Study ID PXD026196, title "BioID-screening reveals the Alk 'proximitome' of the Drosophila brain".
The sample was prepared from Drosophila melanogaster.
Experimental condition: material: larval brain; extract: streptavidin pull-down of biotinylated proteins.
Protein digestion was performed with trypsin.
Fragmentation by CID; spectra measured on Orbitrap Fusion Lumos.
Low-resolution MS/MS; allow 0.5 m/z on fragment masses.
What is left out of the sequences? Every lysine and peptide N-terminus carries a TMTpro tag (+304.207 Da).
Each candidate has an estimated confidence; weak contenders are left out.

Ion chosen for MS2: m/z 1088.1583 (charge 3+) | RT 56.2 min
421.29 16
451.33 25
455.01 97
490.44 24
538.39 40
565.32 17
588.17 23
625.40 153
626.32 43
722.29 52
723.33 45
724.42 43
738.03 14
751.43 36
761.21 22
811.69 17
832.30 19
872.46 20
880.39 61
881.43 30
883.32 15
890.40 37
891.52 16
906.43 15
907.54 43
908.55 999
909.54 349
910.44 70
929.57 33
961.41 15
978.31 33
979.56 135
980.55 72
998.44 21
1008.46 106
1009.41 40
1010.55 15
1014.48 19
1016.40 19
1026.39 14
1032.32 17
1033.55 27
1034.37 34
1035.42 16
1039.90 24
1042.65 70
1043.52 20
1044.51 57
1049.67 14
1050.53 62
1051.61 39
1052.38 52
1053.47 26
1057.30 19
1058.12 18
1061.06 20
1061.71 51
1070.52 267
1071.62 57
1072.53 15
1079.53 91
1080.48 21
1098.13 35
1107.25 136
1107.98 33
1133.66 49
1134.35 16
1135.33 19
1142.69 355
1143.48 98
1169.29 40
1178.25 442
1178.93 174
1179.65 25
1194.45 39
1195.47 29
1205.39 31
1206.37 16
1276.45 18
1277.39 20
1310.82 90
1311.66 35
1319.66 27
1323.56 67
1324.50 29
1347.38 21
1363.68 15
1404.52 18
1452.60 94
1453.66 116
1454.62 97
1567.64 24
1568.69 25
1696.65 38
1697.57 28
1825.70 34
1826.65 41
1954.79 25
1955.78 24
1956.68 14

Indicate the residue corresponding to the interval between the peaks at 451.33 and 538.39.
Observed difference: 87.06. Matching residue: serine (S). Residue mass: 87.03.

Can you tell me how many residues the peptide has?
The peptide has 24 residues.

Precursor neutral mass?
3261.453 Da [(m/z − 1.00728) × 3].

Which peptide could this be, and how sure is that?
{"MEDAEQADEEDEEEEEAAPSVSSK": 0.99}

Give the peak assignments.
y1 451.33
y6²⁺ 455.01
y7²⁺ 490.44
y2 538.39
b2 565.32
y3 625.40
y3 isotope 626.32
b4 751.43
b5 880.39
b5 isotope 881.43
y6 908.55
y6 isotope 909.54
y7 979.56
y7 isotope 980.55
b6 1008.46
b6 isotope 1009.41
b15²⁺ 1042.65
y8 1050.53
y8 isotope 1051.61
b7 1079.53
b7 isotope 1080.48
b16²⁺ 1107.25
b17²⁺ 1142.69
b18²⁺ 1178.25
y9 1179.65
b8 1194.45
b8 isotope 1195.47
b21-H2O²⁺ 1310.82
b21²⁺ 1319.66
b9 1323.56
b9 isotope 1324.50
b10 1452.60
b11 1567.64
b11 isotope 1568.69
b12 1696.65
b12 isotope 1697.57
b13 1825.70
b13 isotope 1826.65
b14 1954.79
b14 isotope 1955.78

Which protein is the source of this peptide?
DNA topoisomerase 2 (Top2, P15348), residues 1078 to 1101.

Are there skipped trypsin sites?
It has none.

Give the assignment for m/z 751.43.
The identity of the m/z 751.43 peak is b4: the first 4 residues (MEDA), charge 1+.

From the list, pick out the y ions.
y1, y2, y3, y6, y7, y8 and y9.